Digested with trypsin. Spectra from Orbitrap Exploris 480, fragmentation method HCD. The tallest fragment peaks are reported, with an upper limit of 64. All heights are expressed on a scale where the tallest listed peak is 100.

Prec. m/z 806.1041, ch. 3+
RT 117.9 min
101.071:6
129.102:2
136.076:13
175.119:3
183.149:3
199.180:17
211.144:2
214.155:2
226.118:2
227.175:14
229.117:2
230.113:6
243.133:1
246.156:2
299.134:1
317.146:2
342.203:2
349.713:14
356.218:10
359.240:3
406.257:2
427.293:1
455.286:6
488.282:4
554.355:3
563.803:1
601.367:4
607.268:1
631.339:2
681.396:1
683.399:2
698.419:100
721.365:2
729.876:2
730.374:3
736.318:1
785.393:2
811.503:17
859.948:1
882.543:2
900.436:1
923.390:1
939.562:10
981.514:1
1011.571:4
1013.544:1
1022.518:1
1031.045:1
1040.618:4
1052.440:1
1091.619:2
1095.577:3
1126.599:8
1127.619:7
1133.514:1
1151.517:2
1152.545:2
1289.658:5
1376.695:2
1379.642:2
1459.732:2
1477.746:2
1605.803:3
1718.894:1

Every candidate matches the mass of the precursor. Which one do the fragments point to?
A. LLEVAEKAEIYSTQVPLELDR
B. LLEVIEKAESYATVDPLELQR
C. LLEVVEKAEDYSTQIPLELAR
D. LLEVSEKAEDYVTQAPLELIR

Answer C: LLEVVEKAEDYSTQIPLELAR. Matched b and y ions stand at 7 for A, 7 for B, 26 for C and 14 for D.

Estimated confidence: 99%
Assigned peaks:
| m/z | ion |
|---|---|
| 698.419 | y6 |
| 199.180 | a2 |
| 349.713 | y6^2 |
| 227.175 | b2 |
| 136.076 | imm Y |
| 356.218 | b3 |
| 939.562 | y8 |
| 1126.599 | b10 |
| 455.286 | b4 |
| 101.071 | imm Q |
| 230.113 | internal TQ |
| 1289.658 | b11 |
| 1040.618 | y9 |
| 488.282 | y4 |
| 1011.571 | b9 |
| 601.367 | y5 |
| 1605.803 | b14 |
| 175.119 | y1 |
| 730.374 | b13-H2O^2 |
| 359.240 | y3 |
| 554.355 | b5 |
| 1095.577 | y19^2 |
| 183.149 | internal IP-CO |
| 683.399 | b6 |
| 1376.695 | b12 |
| 317.146 | internal STQ |
| 1477.746 | b13 |
| 246.156 | y2 |
| 229.117 | internal EV |
| 1459.732 | b13-H2O |
| 342.203 | internal LEV |
| 211.144 | internal IP |
| 243.133 | internal LE |
| 859.948 | b15^2 |
| 981.514 | y17^2 |
| 427.293 | a4 |
| 563.803 | b10^2 |
| 299.134 | internal STQ-H2O |
| 681.396 | y6-NH3 |
| 1031.045 | y18^2 |
| 1718.894 | b15 |